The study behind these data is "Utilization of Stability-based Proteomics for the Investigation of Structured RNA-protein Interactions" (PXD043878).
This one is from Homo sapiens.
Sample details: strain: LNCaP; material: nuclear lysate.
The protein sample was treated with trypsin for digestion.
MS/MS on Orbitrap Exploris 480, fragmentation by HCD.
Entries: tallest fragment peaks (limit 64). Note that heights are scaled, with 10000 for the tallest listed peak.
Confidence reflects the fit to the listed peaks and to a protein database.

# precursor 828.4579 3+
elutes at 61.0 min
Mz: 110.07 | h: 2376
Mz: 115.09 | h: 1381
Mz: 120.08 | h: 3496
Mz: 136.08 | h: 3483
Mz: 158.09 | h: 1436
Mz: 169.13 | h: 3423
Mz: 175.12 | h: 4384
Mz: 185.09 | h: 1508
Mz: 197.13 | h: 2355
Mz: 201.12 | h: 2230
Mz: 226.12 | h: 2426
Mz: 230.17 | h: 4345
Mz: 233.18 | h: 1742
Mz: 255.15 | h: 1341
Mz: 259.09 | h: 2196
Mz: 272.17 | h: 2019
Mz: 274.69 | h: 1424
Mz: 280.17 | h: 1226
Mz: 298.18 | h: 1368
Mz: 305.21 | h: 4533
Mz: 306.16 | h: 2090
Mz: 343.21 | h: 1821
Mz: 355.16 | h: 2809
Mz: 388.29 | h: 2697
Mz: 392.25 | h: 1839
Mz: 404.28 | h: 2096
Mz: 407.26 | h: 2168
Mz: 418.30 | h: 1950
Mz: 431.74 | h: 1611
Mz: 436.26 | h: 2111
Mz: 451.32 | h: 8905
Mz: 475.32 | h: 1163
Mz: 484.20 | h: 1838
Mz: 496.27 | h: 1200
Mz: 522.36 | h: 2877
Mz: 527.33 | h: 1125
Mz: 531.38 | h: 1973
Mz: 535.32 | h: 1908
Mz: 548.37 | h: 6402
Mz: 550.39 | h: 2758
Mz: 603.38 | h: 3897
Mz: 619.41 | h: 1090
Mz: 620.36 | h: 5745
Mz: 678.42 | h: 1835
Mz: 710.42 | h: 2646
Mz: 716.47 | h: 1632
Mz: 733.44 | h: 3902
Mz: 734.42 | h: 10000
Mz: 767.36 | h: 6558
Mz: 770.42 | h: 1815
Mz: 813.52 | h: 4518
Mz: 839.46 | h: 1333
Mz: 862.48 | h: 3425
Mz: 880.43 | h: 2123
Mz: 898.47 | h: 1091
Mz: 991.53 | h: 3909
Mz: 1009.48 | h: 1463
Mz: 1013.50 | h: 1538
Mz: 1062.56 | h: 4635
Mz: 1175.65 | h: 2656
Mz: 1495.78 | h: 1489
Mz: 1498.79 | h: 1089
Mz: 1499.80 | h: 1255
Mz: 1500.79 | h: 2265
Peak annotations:
451.32	y1
522.36	y2
710.42	y4
839.46	y5
392.25	b1
620.36	b3
733.44	b4
862.48	b5
991.53	b6
1062.56	b7
1175.65	b8
280.17	internal-PVT-H2O
298.18	internal-PVT
305.21	intact tag
Putative IDs: {"(+304.21)-SVELEEALPVTTAEGMAK(+304.21)": "almost certain"}
Formula: C96[13C]14H185N21[15N]4O36S
Precursor error: +1.3 ppm
Share of listed intensity explained: 28%
Backbone bonds with an ion: 11 of 17
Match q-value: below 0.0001
Measured neutral mass: 2482.352 Da
Residues the ladder does not order: V2-E3, P9-A13, G15-M16